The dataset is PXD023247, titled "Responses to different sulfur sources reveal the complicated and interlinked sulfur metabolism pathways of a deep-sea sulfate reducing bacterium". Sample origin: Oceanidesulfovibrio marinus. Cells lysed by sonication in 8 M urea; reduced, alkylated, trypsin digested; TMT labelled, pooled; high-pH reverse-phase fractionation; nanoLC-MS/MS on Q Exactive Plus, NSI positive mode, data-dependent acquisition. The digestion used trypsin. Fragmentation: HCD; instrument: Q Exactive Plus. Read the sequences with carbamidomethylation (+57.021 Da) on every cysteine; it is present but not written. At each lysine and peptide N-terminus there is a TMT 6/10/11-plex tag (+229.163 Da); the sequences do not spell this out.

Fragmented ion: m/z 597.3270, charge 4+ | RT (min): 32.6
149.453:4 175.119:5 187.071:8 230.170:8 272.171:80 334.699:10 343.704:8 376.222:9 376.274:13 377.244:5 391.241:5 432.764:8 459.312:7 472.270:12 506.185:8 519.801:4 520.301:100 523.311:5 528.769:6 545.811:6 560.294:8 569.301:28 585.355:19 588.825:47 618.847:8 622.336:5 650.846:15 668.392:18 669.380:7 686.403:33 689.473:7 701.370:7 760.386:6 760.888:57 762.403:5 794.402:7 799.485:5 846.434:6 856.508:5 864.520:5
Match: NAGLTIGETGGIQVDAHM[+15.9949]K (0.99)
PTMs: oxidation on M18; Precursor error: +2.6 ppm; Bonds covered: 11 of 18; Neutral mass: 2385.279 Da
Identified fragments: 230.170 = tag ion, 376.274 = y1, 459.312 = y2-CH4SO, 472.270 = b3, 523.311 = y2, 528.769 = y7-NH3 2+, 585.355 = b4, 618.847 = y10-CH4SO 2+, 622.336 = y9 2+, 650.846 = y10 2+, 668.392 = b5-H2O, 669.380 = b5-NH3, 686.403 = b5, 701.370 = y11 2+, 762.403 = y13-CH4SO 2+, 794.402 = y13 2+, 799.485 = b6, 846.434 = y5, 856.508 = b7